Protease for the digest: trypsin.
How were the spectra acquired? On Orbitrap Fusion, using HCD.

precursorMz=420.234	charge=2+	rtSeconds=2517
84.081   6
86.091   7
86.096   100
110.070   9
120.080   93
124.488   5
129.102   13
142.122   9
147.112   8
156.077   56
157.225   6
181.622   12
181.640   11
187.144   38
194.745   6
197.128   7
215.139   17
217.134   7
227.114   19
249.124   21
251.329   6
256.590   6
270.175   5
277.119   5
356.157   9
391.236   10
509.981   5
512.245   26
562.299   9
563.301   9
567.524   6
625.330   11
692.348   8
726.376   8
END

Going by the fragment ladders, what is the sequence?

A neutral mass of 838.453 Da follows from the precursor at m/z 420.234 with charge 2+.

y series | from C-terminus | start H2O + H+ (19.018):
y1 156.077: +137.059 = H
y2 227.114: +71.037 = A
y3 356.157: +129.043 = E
y? 512.245: +156.088 = a mass that would fit R, or G + V
y? 625.330: +113.085 = L/I
y? 726.376: +101.046 = T
Step from the final y ion to the whole peptide (MH+): 113.08 = L/I

Partial sequence: LTL<156.088>EAH. L = Leu or Ile.

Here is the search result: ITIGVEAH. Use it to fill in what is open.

156.088 Da is GV, whose residues add up to 156.090.
Peptide mass: 838.455 Da (calculated).

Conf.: very strong
Ions assigned: imm. L/I at 86.096; imm. H at 110.070; y(1) at 156.077; a(2) at 187.144; b(2)-H2O at 197.128; b(2) at 215.139; y(2) at 227.114; y(3) at 356.157; y(5) at 512.245; y(6) at 625.330; y(7) at 726.376